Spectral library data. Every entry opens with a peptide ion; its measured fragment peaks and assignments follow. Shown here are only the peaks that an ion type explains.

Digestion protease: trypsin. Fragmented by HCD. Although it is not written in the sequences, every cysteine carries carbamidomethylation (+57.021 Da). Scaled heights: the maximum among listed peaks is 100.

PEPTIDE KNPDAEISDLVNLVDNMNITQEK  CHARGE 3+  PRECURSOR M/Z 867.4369
228.135 27 = internal NL;
327.204 24 = internal LVN;
386.200 20 = y3-H2O;
505.261 66 = y4;
542.274 34 = b10²⁺;
618.342 19 = y5;
655.305 36 = b6;
732.386 26 = y6;
768.397 27 = b7;
970.456 74 = b9;
977.484 25 = y8;
1083.536 57 = b10;
1092.496 100 = y9;
1182.591 32 = b11;
1191.575 52 = y10
Confidence: 99%

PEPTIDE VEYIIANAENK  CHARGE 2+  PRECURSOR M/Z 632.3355
136.076 63 = imm(Y);
147.113 37 = y1;
201.124 78 = a2;
229.120 100 = b2;
249.161 45 = internal YI-CO;
277.156 21 = internal YI;
392.182 45 = b3;
575.277 23 = y5;
646.319 55 = y6;
759.403 81 = y7;
872.482 38 = y8;
1035.545 43 = y9
Confidence: 99%

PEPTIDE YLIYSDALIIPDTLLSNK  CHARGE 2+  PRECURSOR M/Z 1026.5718
201.124 16 = internal LS;
227.177 16 = internal LI;
249.161 67 = a2;
277.156 83 = b2;
390.241 25 = b3;
427.220 19 = internal IPDT;
461.276 19 = y4;
540.308 17 = internal PDTLL;
675.411 15 = y6;
826.407 14 = b7;
870.448 12 = y8-NH3;
887.482 100 = y8;
1000.578 55 = y9;
1113.651 43 = y10;
1226.734 19 = y11;
1227.738 20 = y11 13C;
1499.830 15 = y14
Confidence: 99%

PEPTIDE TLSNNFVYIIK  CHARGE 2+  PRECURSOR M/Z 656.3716
136.076 59 = imm(Y);
147.113 46 = y1;
187.144 100 = a2;
197.130 4 = b2-H2O;
215.140 20 = b2;
260.199 14 = y2;
524.253 5 = internal NFVY;
536.345 10 = y4;
635.420 5 = y5;
782.482 6 = y6;
921.440 20 = b8-H2O;
922.448 24 = b8-NH3;
1010.565 5 = y8;
1035.535 23 = b9-NH3;
1097.596 26 = y9
Confidence: 99%

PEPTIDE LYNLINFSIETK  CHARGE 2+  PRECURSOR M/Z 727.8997
227.175 21 = internal LI;
249.160 100 = a2;
277.155 48 = b2;
377.202 28 = y3;
391.199 80 = b3;
490.290 21 = y4;
577.325 18 = y5;
838.439 82 = y7;
951.523 66 = y8;
1064.580 27 = y9
Confidence: 99%

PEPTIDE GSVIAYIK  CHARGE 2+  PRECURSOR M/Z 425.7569
117.066 25 = a2;
129.103 23 = y1-H2O;
130.087 17 = y1-NH3;
136.076 34 = imm(Y);
145.061 21 = b2;
147.113 44 = y1;
185.131 8 = internal IA;
185.165 33 = internal VI-CO;
207.115 8 = internal AY-CO;
213.161 13 = internal VI;
226.119 41 = b3-H2O;
235.107 20 = internal AY;
244.130 8 = b3;
260.197 40 = y2;
284.198 15 = internal VIA;
348.190 47 = internal IAY;
423.262 30 = y3;
494.298 88 = y4;
607.383 100 = y5;
706.451 25 = y6
Confidence: 99%